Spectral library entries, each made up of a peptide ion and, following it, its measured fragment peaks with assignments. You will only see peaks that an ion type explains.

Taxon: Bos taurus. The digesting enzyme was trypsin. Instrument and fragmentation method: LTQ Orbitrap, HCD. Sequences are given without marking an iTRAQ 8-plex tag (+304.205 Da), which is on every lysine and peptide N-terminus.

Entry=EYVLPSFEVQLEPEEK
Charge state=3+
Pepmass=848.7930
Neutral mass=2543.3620
#m/z | rel. int. | ion
305.210 | 11 | intact tag
314.150 | 6 | int. PSF-H2O
332.159 | 5 | int. PSF
353.181 | 2 | int. QLE-H2O
356.145 | 5 | int. EPE
364.151 | 3 | int. SFE
371.190 | 4 | int. QLE
403.729 | 11 | y4^2+
434.255 | 16 | b1
451.315 | 26 | y1
562.353 | 10 | y2-H2O
569.320 | 4 | a2
580.359 | 15 | y2
597.315 | 26 | b2
668.390 | 7 | a3
688.328 | 3 | int. PSFEVQ
696.383 | 61 | b3
709.401 | 7 | y3
781.473 | 7 | a4
806.452 | 60 | y4
809.467 | 100 | b4
935.495 | 9 | y5
975.541 | 13 | b6-H2O
993.559 | 12 | b6
1048.581 | 8 | y6
1122.615 | 4 | b7-H2O
1140.617 | 7 | b7
1159.619 | 4 | y7-NH3
1241.667 | 2 | a8
1269.660 | 24 | b8
1368.726 | 7 | b9
Conf.: secure